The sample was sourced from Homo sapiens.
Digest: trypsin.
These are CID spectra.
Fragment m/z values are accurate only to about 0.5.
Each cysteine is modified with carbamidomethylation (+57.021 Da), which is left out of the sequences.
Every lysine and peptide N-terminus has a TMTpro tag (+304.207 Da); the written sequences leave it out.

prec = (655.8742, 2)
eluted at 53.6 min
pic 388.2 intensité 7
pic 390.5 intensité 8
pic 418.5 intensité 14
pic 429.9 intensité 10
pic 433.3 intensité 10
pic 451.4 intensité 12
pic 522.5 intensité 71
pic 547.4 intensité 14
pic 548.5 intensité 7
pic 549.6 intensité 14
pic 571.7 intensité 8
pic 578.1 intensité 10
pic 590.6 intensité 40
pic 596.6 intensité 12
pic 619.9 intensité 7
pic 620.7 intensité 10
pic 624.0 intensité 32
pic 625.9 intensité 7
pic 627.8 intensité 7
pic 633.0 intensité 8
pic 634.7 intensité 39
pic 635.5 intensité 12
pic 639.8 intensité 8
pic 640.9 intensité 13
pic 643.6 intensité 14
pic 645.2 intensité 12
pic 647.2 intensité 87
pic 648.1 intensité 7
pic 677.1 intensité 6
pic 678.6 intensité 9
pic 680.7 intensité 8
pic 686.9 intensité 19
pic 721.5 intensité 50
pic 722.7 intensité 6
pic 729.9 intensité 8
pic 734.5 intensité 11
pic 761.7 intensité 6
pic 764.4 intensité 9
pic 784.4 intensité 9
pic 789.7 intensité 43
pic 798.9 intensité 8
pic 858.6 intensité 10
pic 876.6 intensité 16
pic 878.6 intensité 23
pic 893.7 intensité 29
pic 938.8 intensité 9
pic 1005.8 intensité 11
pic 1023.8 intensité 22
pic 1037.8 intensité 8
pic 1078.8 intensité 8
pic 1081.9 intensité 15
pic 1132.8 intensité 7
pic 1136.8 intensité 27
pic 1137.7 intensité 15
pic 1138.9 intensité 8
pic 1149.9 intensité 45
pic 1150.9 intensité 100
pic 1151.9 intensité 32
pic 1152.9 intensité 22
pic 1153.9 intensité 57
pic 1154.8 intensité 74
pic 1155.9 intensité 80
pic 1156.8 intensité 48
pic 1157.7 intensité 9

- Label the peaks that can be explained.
  721.5 y7
893.7 y9
418.5 b1
590.6 b3
734.5 b5
938.8 b7
1037.8 b8
1136.8 b9
876.6 y9-NH3
390.5 a1
647.2 parent-H2O²⁺
722.7 y7 13C
1137.7 b9 13C

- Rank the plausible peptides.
  LGDGSFGVVR [90%] / QNLESFIR [5%]
More than one peptide fits the precursor and some of the fragments.

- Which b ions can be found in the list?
  b1, b3, b5, b7, b8 and b9.

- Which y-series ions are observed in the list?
  y7 and y9.